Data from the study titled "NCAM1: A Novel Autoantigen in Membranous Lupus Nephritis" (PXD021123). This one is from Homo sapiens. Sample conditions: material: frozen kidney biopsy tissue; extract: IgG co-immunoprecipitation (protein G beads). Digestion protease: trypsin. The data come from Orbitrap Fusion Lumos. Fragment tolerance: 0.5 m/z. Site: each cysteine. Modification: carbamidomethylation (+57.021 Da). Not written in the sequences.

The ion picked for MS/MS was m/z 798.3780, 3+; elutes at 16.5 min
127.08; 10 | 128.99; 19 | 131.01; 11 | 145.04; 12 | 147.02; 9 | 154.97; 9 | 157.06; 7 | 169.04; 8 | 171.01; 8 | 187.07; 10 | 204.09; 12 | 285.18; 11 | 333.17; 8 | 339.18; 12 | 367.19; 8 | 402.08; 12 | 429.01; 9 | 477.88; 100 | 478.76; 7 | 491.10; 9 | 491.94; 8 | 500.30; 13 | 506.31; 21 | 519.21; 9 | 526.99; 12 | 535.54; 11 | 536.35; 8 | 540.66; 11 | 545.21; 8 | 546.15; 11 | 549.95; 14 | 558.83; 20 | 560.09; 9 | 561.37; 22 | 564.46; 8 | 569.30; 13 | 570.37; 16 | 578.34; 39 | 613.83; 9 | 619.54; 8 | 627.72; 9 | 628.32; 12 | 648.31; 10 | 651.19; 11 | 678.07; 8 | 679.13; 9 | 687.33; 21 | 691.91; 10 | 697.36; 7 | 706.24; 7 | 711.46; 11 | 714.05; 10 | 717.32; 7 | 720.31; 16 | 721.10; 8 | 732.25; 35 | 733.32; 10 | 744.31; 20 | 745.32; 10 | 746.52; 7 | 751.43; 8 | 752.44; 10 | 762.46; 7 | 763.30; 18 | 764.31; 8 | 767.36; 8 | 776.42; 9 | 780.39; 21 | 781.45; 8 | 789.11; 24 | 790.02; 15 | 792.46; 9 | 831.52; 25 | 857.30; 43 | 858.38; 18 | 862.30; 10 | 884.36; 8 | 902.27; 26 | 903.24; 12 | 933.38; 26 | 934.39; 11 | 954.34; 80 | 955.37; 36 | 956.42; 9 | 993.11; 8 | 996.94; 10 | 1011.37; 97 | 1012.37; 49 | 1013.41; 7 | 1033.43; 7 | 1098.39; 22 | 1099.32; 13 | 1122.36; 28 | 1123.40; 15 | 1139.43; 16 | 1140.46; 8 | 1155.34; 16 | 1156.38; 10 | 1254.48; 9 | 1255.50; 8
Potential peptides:
1. RSAGGGAGPGGAAGGGVGGGDEPGSPAQGK, probability 90%
Molecular formula: C95H153N35O38
Theoretical neutral mass: 2392.1116 Da
Share of listed intensity explained: 19%
Cleavages seen: 10 of 29
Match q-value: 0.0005
From protein: Twist-related protein 1 (TWIST1, Q15672)
Location: 44-73
Observed mass: 2392.112 Da
Marked peaks: 147.02 is y1+; 187.07 is y2-NH3+ or b4++; 204.09 is y2+; 500.30 is y5+; 569.30 is y6-H2O+; 619.54 is b17++; 628.32 is y14++; 711.46 is b9+; 714.05 is y17++; 751.43 is b10-NH3+; 762.46 is b21++; 792.46 is p-H2O+++; 954.34 is y24++; 1011.37 is y26++